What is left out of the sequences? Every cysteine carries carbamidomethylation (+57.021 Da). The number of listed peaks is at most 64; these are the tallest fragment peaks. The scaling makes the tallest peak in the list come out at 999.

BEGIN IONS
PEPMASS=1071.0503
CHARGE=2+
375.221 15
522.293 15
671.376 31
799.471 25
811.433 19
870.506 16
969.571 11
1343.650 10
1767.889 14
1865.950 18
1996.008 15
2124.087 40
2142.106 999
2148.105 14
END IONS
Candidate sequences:
* ATKEQLKAVMDDFAAFVEK, good, 90%
Chemical formula: C96H153N23O30S
Precursor mass error: -0.7 ppm
Backbone bonds with an ion: 8 of 18
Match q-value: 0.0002
Source protein: Albumin (ALB, P02768)
Stretches of unproven order: A1-L6, M10-D12, F13-A15, E18-K19
Assignments: 375.221 (y3); 522.293 (y4); 811.433 (y7); 671.376 (b6); 799.471 (b7); 870.506 (b8); 969.571 (b9); 1865.950 (b17)

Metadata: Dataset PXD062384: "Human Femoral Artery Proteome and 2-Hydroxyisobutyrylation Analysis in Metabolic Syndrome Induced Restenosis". In terms of species, the sample is from Homo sapiens. Digestion: trypsin. Spectra were acquired on timsTOF Pro. Multiply charged fragments may be listed at their singly charged m/z, since the data were charge-deconvoluted.